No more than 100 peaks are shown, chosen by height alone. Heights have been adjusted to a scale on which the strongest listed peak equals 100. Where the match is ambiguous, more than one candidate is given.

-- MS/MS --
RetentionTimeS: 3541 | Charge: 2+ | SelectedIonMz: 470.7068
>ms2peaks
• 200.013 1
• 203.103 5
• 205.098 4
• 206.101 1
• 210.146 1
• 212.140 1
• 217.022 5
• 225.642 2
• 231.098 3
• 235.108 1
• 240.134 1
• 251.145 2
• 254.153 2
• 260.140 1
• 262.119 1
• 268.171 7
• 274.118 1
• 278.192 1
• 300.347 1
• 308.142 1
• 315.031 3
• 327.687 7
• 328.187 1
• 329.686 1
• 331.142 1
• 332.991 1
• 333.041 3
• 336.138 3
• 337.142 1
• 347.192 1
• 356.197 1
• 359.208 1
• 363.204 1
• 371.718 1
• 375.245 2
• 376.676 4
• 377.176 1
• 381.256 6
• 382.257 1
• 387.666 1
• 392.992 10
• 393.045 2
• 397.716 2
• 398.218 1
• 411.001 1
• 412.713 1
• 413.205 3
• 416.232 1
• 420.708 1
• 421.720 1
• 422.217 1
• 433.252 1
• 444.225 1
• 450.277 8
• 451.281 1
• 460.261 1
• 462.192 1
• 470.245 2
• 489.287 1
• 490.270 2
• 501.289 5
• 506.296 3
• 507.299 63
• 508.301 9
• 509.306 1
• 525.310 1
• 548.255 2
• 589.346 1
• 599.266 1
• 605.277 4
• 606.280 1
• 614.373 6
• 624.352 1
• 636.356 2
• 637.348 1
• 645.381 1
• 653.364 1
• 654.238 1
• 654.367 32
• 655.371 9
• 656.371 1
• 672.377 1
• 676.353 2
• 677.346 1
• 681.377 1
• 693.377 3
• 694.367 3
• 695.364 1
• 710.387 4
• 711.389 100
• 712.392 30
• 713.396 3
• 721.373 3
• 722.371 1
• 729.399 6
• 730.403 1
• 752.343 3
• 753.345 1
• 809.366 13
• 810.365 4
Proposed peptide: MGFGS[Phospho]ISR[Label:13C(6)]
Probability correct: 99%
Other contenders: none in contention
Modified residues: phosphorylation on S5 and a heavy SILAC label on R8
Formula: C30[13C]6H60N11O14PS
Share of listed intensity explained: 74%
Backbone bonds with an ion: 6 of 7
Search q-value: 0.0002
Taxon: Homo sapiens
Observed mass: 939.399 Da
Explained peaks:
y2 +SR[Label:13C(6)] 268.171
y3 +I 381.256
y4 +S[Phospho] 548.255
y5 +G 605.277
y6 +F 752.343
y6(2+) 376.676
y7 +G 809.366
b3 +MGF 336.138
y2-17 251.145
y4-98 450.277
y4-98(2+) 225.642
y5-98 507.299
y5-98(2+) 254.153
y6-98 654.367
y6-98(2+) 327.687
y7-98 711.389
y7-98(2+) 356.197
a3 308.142
parent-98(2+) 421.720
parent-17(2+) 462.192
int. GF 205.098
int. GFG 262.119
int. GF+i 206.101
y6-98(2+)+i 328.187
b3+i 337.142
y6(2+)+i 377.176
y3+i 382.257
y4-98+i 451.281
y5-98+i 508.301
y5-98+2i 509.306
y5+i 606.280
y6-98+i 655.371
y6-98+2i 656.371
y7-98+i 712.392
y7-98+2i 713.396
y6+i 753.345
y7+i 810.365

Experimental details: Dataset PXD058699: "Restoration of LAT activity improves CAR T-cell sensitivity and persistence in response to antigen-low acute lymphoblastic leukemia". Species: Homo sapiens. Conditions of this sample: strain: Jurkat (CD22BBz CAR clone) co-incubated with NALM6; material: cells; time: 15 min co-incubation; extract: phosphopeptides (TiO2 and Fe-NTA enrichment); fraction: high pH fraction 6. The digesting enzyme was trypsin. Spectra were recorded on Q Exactive HF-X using HCD fragmentation.